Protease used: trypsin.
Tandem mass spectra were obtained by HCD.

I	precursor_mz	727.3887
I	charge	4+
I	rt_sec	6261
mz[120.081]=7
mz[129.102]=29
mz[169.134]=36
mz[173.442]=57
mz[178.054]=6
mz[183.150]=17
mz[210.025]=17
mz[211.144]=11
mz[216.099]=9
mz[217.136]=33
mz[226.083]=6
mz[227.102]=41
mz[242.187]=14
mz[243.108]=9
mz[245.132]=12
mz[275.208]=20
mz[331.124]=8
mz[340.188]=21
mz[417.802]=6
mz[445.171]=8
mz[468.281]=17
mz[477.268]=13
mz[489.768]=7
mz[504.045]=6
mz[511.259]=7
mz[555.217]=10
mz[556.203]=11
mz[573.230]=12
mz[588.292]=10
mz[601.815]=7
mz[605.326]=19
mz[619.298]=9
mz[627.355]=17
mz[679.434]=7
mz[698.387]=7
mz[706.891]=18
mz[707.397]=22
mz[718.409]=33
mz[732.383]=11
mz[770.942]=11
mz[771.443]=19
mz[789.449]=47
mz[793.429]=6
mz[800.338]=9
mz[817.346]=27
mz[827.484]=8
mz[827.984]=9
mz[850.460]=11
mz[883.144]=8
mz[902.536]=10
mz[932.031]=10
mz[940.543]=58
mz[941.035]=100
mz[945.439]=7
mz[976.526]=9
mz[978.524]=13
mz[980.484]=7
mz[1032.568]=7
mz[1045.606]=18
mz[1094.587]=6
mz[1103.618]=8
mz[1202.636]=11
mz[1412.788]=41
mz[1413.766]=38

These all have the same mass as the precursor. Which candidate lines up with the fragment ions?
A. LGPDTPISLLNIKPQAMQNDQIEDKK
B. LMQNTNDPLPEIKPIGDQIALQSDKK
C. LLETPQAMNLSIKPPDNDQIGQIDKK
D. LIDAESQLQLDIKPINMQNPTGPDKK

B
Ion matches (b and y): 1 for A, 18 for B, 2 for C and 1 for D.

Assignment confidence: 0.99
What each peak is: 129.102 [y1-H2O] | 183.150 [PL-CO internal] | 211.144 [PL internal] | 216.099 [NT internal] | 217.136 [a2] | 227.102 [PE internal] | 242.187 [IK internal] | 243.108 [QN internal] | 245.132 [b2] | 275.208 [y2] | 331.124 [TND internal] | 340.188 [LPE internal] | 445.171 [NTND internal] | 468.281 [PEIK internal] | 477.268 [y4] | 588.292 [b5] | 601.815 [y11++] | 605.326 [y5] | 627.355 [y17+++] | 698.387 [y13-NH3++] | 706.891 [y13++] | 707.397 [y13++ iso1] | 718.409 [y6] | 770.942 [y14++] | 771.443 [y7-H2O] | 789.449 [y7] | 800.338 [b7-NH3] | 817.346 [b7] | 827.484 [y15++] | 827.984 [y15++ iso1] | 902.536 [y8] | 932.031 [y17-NH3++] | 940.543 [y17++] | 1045.606 [y19++] | 1094.587 [y20-NH3++] | 1202.636 [y11] | 1412.788 [y13]